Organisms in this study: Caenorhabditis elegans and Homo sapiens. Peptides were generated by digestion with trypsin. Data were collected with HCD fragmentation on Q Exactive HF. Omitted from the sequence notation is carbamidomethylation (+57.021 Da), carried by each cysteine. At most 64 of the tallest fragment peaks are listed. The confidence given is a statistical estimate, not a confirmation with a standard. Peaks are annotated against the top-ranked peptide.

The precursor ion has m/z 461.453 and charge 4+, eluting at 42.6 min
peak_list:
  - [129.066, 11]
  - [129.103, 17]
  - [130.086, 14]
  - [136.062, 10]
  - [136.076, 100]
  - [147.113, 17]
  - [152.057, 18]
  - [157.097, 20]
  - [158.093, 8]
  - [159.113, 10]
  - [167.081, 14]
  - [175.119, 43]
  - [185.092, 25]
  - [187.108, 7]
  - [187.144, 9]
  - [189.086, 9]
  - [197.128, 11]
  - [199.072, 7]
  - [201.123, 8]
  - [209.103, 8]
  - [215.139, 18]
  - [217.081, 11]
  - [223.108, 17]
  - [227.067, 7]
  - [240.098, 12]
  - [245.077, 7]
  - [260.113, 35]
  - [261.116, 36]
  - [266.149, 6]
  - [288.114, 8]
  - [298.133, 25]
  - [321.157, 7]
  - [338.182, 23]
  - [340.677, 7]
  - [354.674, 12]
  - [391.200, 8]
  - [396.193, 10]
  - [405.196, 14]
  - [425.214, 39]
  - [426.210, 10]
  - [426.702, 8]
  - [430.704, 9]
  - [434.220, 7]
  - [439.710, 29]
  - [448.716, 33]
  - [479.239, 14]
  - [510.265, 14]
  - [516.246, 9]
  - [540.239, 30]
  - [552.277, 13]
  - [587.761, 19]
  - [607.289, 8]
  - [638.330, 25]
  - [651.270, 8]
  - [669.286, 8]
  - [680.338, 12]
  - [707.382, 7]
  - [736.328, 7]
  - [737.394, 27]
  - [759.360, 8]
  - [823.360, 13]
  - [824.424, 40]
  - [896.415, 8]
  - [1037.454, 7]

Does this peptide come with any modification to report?
None to report.

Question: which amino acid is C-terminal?
It is arginine (R).

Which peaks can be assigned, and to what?
175.119  y1
338.182  y2
425.214  y3
540.239  y4
669.286  y5
209.103  b2
298.133  b5^2+
354.674  b6^2+
405.196  b7^2+
896.415  b8
448.716  b8^2+
587.761  b10^2+
158.093  y1-17
321.157  y2-17
651.270  y5-18
396.193  b7-18^2+
439.710  b8-18^2+
187.144  internal IT-28
189.086  internal TS
197.128  internal IT-18
215.139  internal IT
217.081  internal DE-28
227.067  internal DE-18
245.077  internal DE
136.076  immonium Y

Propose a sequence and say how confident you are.
#1 HADRDITSYDEDSYR 99%

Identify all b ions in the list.
b2, b5, b6, b7, b8 and b10.

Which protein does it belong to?
Aggrecan core protein (CELE_T23E7.2, H2KZS2, Caenorhabditis elegans), residues 603 to 617.

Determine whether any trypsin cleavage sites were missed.
The chain stayed uncut after R4, which makes 1.

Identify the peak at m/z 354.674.
Ion: b6^2+. m/z: 354.674. Corresponds to the first 6 residues (HADRDI), charge 2+.